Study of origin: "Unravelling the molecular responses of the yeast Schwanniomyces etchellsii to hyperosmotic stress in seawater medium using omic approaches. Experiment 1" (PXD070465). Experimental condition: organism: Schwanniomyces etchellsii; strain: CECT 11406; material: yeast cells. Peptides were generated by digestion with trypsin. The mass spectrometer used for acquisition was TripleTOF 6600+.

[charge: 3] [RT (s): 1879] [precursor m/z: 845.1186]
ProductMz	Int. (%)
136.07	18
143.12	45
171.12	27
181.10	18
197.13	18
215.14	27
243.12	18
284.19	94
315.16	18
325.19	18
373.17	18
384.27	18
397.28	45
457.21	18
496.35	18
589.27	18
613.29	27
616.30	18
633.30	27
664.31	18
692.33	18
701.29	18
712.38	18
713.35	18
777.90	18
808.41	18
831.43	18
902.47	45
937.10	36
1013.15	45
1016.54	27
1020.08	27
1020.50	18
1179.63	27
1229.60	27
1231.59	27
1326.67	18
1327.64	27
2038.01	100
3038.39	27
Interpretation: AVILVPEEEKVFYNPIQQFNR (high, 90%)
Chemical formula: C118H181N29O33
Error: -1.5 ppm
Intensity explained: 47%
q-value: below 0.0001
Order not fixed by the main ion series: A1-V2, P6-K10, F12-Y13, P15-R21
Annotation: 136.07 imm Y | 143.12 a(2)+ | 171.12 b(2)+ | 197.13 int. VP | 284.19 b(3)+ | 325.19 int. NPI | 397.28 b(4)+ | 496.35 b(5)+ | 613.29 int. PEEEK | 713.35 y(11)++ | 902.47 y(7)+ | 1016.54 y(8)+ | 1326.67 y(10)+ | 2038.01 y(16)+